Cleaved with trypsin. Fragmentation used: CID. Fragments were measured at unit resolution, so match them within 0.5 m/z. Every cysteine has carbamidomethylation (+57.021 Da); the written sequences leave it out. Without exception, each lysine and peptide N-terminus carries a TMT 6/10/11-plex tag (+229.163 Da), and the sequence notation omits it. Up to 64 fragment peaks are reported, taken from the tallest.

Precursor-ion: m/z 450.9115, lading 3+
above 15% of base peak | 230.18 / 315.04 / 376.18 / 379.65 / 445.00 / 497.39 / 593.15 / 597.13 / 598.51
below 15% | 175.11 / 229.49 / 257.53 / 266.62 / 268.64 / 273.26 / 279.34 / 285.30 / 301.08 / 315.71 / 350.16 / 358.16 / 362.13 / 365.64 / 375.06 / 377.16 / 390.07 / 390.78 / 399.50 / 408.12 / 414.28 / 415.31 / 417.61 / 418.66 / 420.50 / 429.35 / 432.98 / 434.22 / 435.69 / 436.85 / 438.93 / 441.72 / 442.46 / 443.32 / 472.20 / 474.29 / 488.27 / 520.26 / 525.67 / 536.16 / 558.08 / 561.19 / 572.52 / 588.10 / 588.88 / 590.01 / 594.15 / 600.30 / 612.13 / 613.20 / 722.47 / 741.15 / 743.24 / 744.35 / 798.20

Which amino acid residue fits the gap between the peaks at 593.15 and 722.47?
Subtraction gives 129.32, which matches the residue mass of glutamate (E) (129.04).

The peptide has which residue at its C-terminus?
K (lysine).

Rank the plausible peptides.
AGRDEGCK
Probability correct: 99%
Runners-up: -

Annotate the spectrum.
{"b1": 301.08, "b4^2": 315.04, "y1": 376.18, "y1 iso1": 377.16, "b5^2": 379.65, "prec-18^3": 445.00, "y6^2": 497.39, "y2": 536.16, "y3": 593.15, "y3 iso1": 594.15, "y4": 722.47}

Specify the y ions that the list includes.
y1, y2, y3, y4 and y6.

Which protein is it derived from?
Glutamate receptor ionotropic, NMDA 2A (GRIN2A, Q12879, Homo sapiens), residues 739 to 746; the same sequence is also encoded elsewhere (other genes: 3).

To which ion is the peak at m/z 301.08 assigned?
m/z 301.08 corresponds to b1, i.e. the first residue (A), charge 1+.

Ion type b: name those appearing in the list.
b1, b4 and b5.